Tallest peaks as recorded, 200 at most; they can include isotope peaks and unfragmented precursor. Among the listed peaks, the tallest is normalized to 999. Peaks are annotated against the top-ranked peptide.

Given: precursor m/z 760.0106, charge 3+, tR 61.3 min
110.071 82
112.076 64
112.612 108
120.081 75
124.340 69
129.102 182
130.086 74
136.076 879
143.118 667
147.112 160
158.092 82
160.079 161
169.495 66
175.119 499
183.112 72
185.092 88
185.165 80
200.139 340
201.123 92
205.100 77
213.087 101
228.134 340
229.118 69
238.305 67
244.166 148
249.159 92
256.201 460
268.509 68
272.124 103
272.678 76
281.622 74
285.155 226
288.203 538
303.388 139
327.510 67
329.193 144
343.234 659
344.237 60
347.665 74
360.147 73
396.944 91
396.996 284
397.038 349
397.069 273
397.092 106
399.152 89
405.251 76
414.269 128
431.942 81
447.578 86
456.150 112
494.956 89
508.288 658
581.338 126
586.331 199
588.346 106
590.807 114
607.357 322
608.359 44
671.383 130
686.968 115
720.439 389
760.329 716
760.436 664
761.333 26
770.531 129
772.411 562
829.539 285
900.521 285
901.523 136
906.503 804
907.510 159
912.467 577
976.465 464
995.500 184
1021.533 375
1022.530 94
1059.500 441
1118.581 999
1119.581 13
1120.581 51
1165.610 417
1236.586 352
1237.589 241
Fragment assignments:
y1 +R	175.12
y4 +GLY	508.29
y5 +V	607.36
y6 +L	720.44
y8 +GE	906.50
y9 +D	1021.53
y10 +P	1118.58
y1-NH3	158.09
a2	249.16
internal PDGE	399.15
imm(Y)	136.08
y5 M+1	608.36
y8 M+1	907.51
y9 M+1	1022.53
y10 M+1	1119.58
Leading candidate: LYNC[+57.0215]C[+57.0215]ATYNPDGELVGLYR
Match confidence: 0.90
Formula: C99H148N26O32S2
Monoisotopic mass: 2277.0194 Da
Precursor mass error: -4.2 ppm
Share of listed intensity explained: 28%
Backbone bonds with an ion: 7 of 18
Source protein: omega-amidase (A0A5K4F420)
Residues the ladder does not order: L1-N9, G12-E13, G16-Y18
Probable second peptide in the scan: NLGLM[+15.9949]GM[+15.9949]WSGLGPR/2 at m/z 760.87, with b2 228.13, b3 285.16, y3 329.19, y6 586.33, y7 772.41, y9 976.47, y11 1236.59

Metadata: Material from Schistosoma mansoni was analysed. Protein cleavage by trypsin. Which instrument? Q Exactive HF.